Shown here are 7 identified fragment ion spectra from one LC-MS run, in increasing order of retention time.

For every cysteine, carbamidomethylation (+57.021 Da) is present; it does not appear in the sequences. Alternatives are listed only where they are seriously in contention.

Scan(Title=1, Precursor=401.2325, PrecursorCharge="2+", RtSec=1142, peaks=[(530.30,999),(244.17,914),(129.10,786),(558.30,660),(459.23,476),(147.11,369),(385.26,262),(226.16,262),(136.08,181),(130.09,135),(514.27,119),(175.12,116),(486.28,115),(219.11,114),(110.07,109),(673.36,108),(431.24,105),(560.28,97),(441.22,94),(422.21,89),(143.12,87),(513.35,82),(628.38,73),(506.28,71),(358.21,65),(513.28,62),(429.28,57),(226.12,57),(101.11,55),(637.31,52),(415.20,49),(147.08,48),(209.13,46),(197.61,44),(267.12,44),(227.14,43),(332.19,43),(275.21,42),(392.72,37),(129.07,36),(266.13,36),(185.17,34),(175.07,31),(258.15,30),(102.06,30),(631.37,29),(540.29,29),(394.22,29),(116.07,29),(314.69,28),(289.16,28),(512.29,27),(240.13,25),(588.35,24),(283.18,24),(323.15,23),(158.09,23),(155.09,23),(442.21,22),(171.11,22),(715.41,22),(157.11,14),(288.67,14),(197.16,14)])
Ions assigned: a6 at 530.30, y2 at 244.17, y1-H2O at 129.10, b6 at 558.30, b5 at 459.23, y1 at 147.11, y2-H2O at 226.16, y1-NH3 at 130.09, a5 at 431.24, b5-H2O at 441.22, imm. K at 101.11, y2-NH3 at 227.14, prec-NH3²⁺ at 392.72, b6-H2O at 540.29, b5-NH3 at 442.21
Proposed peptides:
1) RGGSTVPK, probability 0.90
Theoretical neutral mass: 800.4505 Da

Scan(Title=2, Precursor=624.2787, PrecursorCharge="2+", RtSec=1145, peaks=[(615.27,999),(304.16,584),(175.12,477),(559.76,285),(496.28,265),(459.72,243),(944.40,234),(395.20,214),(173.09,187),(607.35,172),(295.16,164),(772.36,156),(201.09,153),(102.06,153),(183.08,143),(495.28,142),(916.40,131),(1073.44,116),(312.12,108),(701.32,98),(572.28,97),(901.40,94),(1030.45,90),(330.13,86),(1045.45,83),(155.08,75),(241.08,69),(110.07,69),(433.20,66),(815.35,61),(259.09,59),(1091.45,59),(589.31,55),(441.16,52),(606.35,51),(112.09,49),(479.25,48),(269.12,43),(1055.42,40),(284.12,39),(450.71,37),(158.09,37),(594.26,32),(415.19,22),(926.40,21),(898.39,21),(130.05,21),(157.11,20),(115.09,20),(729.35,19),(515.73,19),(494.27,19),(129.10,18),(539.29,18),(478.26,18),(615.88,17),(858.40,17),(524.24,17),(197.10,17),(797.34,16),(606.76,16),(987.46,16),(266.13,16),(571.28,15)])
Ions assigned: prec-H2O²⁺ at 615.27, y2 at 304.16, y1 at 175.12, y9²⁺ at 559.76, y7²⁺ at 459.72, b8 at 944.40, y6²⁺ at 395.20, a2 at 173.09, y6-NH3 at 772.36, b2 at 201.09, a1 at 102.06, b2-H2O at 183.08, a8 at 916.40, b9 at 1073.44, b3-H2O at 312.12, y5-NH3 at 701.32, y4-NH3 at 572.28, y7-NH3 at 901.40, y8-NH3 at 1030.45, b3 at 330.13, a9 at 1045.45, int EE-H2O at 241.08, y3 at 433.20, b7 at 815.35, int EE at 259.09, y4 at 589.31, b4-H2O at 441.16, imm. R-NH3 at 112.09, b9-H2O at 1055.42, y7-H2O²⁺ at 450.71, y1-NH3 at 158.09, y3-H2O at 415.19, y1-H2O at 157.11, y8-NH3²⁺ at 515.73, y8²⁺ at 524.24, b7-H2O at 797.34
Proposed peptides:
1) EAEEAEREER, probability 0.99
Theoretical neutral mass: 1246.5426 Da

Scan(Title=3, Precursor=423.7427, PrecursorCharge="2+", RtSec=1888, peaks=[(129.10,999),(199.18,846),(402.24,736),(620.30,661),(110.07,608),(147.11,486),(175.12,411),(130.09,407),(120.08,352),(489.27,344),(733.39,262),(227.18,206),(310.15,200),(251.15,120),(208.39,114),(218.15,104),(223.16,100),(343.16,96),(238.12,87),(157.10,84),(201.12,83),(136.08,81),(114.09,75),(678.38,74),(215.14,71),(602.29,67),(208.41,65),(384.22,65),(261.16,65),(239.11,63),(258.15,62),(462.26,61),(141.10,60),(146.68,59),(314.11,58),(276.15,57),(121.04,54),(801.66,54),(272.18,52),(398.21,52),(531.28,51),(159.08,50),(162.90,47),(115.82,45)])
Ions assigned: y1-H2O at 129.10, a2 at 199.18, y4 at 402.24, y6 at 620.30, y1 at 147.11, y1-NH3 at 130.09, y5 at 489.27, y7 at 733.39, b2 at 227.18, y2 at 218.15, int SPSA at 343.16, y2-NH3 at 201.12, y6-H2O at 602.29, y4-H2O at 384.22, int SA at 159.08
Proposed peptides:
1) ILMSPSAK, probability 0.99
Theoretical neutral mass: 845.4681 Da

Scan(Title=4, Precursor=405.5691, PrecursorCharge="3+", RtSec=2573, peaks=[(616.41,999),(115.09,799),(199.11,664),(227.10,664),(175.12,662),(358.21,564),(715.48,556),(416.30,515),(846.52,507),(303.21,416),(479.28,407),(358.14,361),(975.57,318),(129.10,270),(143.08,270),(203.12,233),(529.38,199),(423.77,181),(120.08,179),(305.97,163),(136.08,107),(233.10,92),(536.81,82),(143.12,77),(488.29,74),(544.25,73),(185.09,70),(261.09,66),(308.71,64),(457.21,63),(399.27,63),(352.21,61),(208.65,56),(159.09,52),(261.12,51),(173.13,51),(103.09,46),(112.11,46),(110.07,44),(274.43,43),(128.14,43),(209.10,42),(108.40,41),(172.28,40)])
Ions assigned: y5 at 616.41, a2 at 115.09, int PE-CO at 199.11, int PE at 227.10, y1 at 175.12, y9³⁺ at 358.21, y6 at 715.48, y3 at 416.30, y7 at 846.52, y2 at 303.21, y8-H2O²⁺ at 479.28, int PEM at 358.14, y8 at 975.57, b2 at 143.08, y4 at 529.38, y7²⁺ at 423.77, int EM-CO at 233.10, y9²⁺ at 536.81, y8²⁺ at 488.29, int PEMVS at 544.25, int EM at 261.09, y5²⁺ at 308.71, int PEMV at 457.21, y3-NH3 at 399.27, y3²⁺ at 208.65
Proposed peptides:
1) AAPEMVSLLKR, probability 0.99
Theoretical neutral mass: 1213.6853 Da

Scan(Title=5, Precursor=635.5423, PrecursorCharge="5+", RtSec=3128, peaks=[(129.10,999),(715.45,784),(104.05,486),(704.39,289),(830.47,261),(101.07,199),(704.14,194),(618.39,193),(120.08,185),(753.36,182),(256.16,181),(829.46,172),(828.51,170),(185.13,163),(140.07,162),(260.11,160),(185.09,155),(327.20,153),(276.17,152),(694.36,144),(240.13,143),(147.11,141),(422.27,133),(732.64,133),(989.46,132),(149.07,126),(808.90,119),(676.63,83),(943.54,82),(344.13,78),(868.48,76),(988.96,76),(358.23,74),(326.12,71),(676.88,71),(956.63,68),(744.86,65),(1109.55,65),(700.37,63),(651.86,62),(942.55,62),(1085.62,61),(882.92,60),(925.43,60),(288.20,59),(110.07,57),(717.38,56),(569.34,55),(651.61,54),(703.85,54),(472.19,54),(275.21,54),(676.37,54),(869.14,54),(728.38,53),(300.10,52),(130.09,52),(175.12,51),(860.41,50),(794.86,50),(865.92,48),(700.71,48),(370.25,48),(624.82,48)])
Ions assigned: y1-H2O at 129.10, y6 at 715.45, imm. M at 104.05, imm. Q at 101.07, y5 at 618.39, imm. F at 120.08, a2 at 185.09, y1 at 147.11, y3 at 422.27, b17²⁺+i at 989.46, b3 at 344.13, y22³⁺ at 868.48, b17²⁺ at 988.96, y6²⁺ at 358.23, b3-H2O at 326.12, y8 at 956.63, b19²⁺ at 1109.55, imm. H at 110.07, b4 at 472.19, y2 at 275.21, y1-NH3 at 130.09, b15²⁺ at 860.41, b14-H2O²⁺ at 794.86
Proposed peptides:
1) (pyro)-QTMQVDEHARPQTTLEQLQKLPPVFKK, probability 0.90
Theoretical neutral mass: 3172.6703 Da

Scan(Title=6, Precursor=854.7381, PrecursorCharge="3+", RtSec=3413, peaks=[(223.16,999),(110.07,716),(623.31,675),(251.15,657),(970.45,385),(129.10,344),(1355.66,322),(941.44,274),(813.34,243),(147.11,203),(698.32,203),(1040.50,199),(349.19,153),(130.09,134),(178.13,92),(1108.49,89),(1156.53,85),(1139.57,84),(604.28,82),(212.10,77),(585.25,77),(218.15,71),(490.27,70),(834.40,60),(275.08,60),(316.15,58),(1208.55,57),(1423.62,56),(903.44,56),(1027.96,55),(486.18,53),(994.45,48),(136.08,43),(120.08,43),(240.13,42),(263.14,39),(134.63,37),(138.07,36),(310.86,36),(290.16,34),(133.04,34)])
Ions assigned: a2 at 223.16, imm. H at 110.07, b6 at 623.31, b2 at 251.15, y17²⁺ at 970.45, y1-H2O at 129.10, y12 at 1355.66, y8 at 941.44, y7 at 813.34, y1 at 147.11, y6 at 698.32, y9 at 1040.50, y3 at 349.19, y1-NH3 at 130.09, b10 at 1108.49, y21²⁺ at 1156.53, y10 at 1139.57, b11²⁺ at 604.28, int PN at 212.10, int PNCNV at 585.25, y2 at 218.15, b5-H2O at 490.27, b8 at 834.40, int NC at 275.08, int SID at 316.15, b22²⁺ at 1208.55, b13 at 1423.62, y18²⁺ at 1027.96, int PNCN at 486.18, b9 at 994.45, imm. Y at 136.08, b3-H2O at 290.16, imm. C(cam) at 133.04
Proposed peptides:
1) HIGSIDPNCNVSEVVKDAYDMAK, probability 0.99
Theoretical neutral mass: 2561.1890 Da

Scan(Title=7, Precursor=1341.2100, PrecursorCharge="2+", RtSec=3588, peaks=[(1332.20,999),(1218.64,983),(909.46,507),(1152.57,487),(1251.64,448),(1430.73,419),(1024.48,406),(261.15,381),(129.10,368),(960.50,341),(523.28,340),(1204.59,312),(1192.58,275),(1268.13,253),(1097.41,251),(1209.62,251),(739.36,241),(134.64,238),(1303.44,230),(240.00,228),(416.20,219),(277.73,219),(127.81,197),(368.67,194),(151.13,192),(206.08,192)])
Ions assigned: prec-H2O²⁺ at 1332.20, y22²⁺ at 1218.64, y8 at 909.46, y10 at 1152.57, y11 at 1251.64, b14 at 1430.73, y9 at 1024.48, y2 at 261.15, b10 at 960.50, y4 at 523.28, b12 at 1204.59, b24²⁺ at 1268.13, y22-H2O²⁺ at 1209.62, y6 at 739.36
Proposed peptides:
1) GSTPYGGVKLEDLIVKDGLTDVYNK, probability 0.90
Theoretical neutral mass: 2680.3960 Da

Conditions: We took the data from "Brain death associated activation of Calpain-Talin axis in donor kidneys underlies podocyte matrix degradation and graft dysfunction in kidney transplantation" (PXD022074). The material is from Homo sapiens. Conditions of this sample: run type: fraction series; material: kidney cortex biopsy, pooled; fraction: gel slice 15. The enzyme used for digestion was trypsin. Which instrument? Q Exactive HF.